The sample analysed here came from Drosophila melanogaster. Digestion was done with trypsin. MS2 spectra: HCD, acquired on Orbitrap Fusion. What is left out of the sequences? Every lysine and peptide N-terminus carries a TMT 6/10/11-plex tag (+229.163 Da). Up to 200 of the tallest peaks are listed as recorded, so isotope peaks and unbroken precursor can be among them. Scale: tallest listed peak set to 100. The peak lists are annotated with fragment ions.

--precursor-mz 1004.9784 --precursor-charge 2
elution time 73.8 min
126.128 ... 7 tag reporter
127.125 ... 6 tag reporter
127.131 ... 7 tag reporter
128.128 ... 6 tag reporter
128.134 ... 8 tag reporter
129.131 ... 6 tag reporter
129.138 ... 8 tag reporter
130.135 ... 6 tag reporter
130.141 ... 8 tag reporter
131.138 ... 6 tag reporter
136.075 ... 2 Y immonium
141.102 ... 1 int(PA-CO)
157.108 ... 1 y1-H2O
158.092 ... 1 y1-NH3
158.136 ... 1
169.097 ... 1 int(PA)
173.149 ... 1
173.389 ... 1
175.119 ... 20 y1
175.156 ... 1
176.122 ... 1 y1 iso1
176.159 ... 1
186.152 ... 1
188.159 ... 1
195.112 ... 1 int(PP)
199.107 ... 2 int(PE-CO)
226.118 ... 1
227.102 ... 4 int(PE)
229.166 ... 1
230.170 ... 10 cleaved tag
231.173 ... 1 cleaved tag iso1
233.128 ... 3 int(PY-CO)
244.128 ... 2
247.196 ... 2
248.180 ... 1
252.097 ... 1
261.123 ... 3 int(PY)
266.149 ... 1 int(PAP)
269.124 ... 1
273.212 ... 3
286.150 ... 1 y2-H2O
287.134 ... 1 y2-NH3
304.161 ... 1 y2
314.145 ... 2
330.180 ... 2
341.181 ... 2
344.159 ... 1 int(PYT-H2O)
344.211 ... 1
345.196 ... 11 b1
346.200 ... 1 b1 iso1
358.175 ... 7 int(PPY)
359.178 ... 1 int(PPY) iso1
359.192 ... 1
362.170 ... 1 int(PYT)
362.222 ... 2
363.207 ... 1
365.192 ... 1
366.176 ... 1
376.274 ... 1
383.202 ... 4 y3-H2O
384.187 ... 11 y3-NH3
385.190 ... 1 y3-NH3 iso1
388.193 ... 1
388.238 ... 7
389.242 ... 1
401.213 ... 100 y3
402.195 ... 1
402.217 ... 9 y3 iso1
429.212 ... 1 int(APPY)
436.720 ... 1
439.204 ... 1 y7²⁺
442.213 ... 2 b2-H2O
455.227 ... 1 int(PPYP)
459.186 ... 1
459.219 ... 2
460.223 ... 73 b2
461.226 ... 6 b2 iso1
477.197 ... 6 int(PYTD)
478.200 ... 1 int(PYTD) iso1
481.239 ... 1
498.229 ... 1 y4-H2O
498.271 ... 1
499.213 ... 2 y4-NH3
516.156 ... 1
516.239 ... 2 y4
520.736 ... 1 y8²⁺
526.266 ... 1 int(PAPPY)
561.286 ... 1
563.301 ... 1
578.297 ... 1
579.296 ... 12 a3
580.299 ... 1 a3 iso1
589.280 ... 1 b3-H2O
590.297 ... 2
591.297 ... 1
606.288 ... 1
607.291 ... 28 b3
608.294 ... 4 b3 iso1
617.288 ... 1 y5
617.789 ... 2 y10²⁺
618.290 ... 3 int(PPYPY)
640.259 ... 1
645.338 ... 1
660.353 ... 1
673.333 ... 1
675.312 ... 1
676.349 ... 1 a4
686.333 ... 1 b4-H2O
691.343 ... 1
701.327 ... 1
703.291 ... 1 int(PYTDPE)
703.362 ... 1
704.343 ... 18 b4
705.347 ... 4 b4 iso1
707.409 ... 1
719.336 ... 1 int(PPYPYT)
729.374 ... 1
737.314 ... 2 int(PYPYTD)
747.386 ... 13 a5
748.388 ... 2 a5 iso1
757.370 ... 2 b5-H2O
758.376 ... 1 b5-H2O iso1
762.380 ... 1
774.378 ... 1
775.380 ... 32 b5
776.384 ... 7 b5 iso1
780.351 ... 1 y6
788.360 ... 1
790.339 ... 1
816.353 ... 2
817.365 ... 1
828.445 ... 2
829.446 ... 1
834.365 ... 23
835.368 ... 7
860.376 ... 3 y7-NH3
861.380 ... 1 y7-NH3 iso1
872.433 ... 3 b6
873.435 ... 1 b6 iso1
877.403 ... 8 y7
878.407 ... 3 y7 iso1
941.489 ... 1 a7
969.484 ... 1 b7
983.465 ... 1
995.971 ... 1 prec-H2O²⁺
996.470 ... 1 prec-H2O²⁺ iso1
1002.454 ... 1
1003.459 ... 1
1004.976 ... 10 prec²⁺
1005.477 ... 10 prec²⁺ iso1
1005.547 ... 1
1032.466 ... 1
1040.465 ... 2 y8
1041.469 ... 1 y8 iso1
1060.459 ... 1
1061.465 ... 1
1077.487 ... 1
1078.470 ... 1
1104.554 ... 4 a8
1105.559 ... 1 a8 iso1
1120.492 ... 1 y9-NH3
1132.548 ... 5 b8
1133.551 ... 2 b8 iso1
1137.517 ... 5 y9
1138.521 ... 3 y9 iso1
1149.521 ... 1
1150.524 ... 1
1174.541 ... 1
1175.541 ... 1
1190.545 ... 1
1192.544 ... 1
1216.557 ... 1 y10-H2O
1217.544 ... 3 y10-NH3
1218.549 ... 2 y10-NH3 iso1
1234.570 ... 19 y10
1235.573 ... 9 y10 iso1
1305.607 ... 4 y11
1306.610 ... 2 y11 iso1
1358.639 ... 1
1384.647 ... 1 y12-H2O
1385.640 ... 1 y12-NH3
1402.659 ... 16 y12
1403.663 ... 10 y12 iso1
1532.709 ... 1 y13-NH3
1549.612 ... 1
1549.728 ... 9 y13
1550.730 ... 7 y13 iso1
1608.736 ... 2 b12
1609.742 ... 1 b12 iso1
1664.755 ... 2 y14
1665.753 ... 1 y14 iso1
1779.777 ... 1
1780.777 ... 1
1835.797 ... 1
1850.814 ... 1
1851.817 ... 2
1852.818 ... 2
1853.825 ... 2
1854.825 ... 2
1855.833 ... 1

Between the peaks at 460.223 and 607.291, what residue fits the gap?
The gap equals 147.068 and corresponds to phenylalanine (F), which has a residue mass of 147.068.

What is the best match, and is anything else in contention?
DDFPAPPYPYTDPER [99%]